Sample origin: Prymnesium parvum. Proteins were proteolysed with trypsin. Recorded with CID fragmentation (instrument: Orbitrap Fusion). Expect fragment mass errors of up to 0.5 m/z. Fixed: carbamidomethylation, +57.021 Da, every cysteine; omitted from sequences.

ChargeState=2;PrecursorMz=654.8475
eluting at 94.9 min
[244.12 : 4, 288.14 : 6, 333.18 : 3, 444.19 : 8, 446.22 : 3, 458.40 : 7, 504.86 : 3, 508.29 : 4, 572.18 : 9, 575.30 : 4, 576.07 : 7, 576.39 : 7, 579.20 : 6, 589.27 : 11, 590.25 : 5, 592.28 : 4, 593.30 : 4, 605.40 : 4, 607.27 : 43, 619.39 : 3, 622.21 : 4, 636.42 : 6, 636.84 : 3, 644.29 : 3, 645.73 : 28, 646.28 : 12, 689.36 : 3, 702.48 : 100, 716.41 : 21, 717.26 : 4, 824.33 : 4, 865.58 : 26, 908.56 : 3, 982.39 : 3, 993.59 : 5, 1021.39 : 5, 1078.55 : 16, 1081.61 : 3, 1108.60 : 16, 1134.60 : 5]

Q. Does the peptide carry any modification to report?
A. Modifications to report: none.

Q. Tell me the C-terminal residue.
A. Arginine (R).

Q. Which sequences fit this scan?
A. VTDQYPFGLLR, probability 99%

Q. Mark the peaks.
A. 702.48 y6 | 607.27 b5 | 645.73 precursor-H2O 2+ | 865.58 y7 | 1108.60 y9 | 589.27 b5-H2O | 444.19 b4 | 458.40 y4 | 1021.39 b9 | 993.59 y8 | 1134.60 b10 | 605.40 y5 | 908.56 b8

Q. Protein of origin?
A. Protein kinase domain-containing protein (AB1Y20_001754, A0AB34KEG3), residues 163 to 173.